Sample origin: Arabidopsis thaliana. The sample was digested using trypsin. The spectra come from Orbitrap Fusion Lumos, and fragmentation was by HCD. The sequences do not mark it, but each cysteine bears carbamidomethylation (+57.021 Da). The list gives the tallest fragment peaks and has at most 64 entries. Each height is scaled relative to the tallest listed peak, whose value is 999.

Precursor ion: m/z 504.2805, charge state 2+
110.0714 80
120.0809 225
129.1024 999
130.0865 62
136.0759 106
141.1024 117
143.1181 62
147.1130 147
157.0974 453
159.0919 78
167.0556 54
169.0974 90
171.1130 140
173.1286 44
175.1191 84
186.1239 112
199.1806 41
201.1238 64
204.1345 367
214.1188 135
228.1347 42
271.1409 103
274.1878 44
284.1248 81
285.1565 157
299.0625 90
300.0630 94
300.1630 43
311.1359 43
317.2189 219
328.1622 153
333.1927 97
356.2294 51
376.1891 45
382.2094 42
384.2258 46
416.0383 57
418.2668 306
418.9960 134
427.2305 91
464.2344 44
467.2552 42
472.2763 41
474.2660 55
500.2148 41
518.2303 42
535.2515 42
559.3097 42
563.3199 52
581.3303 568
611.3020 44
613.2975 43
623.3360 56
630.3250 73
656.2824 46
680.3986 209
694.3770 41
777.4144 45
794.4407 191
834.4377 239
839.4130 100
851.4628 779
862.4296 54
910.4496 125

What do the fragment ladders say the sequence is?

The neutral mass is 1006.546 Da for the 2+ precursor at m/z 504.2805.

In the y series, reading runs from the C-terminus and begins at water plus a proton (19.018):
y1 147.1130: +128.0952 = K
y2 204.1345: +57.0215 = G
y3 317.2189: +113.0844 = L/I
y4 418.2668: +101.0479 = T
y5 581.3303: +163.0635 = Y
y6 680.3986: +99.0683 = V
y7 794.4407: +114.0421 = N
y8 851.4628: +57.0221 = G
From the last y ion to the whole peptide (MH+): 156.09 = a gap that may be R, or G + V (this step gives no order)

b series, N-terminal residue first, counted from a proton (1.007):
b ion 157.0974: +156.0901 = a gap that may be R, or G + V (this step gives no order)
b ion 214.1188: +57.0214 = G
b ion 328.1622: +114.0434 = N
b ion 427.2305: +99.0683 = V

Sequence with mass gaps: [156.0901]GNVYTLGK. L is written for L/I.

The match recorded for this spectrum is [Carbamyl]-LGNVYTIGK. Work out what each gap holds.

[Carbamyl]-L weighs 156.090, for the gap of 156.0901.
The peptide's calculated mass is 1006.545 Da.

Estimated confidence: 0.85
Marked peaks:
mz,ion
147.11,y1
204.13,y2
317.22,y3
418.27,y4
581.33,y5
680.40,y6
794.44,y7
851.46,y8
157.10,b1
214.12,b2
328.16,b3
427.23,b4
130.09,y1-NH3
201.12,y4-NH3++
563.32,y5-H2O
777.41,y7-NH3
834.44,y8-NH3
311.14,b3-NH3
129.10,a1
186.12,a2
143.12,int IG-CO
171.11,int IG
271.14,int GNV
136.08,imm Y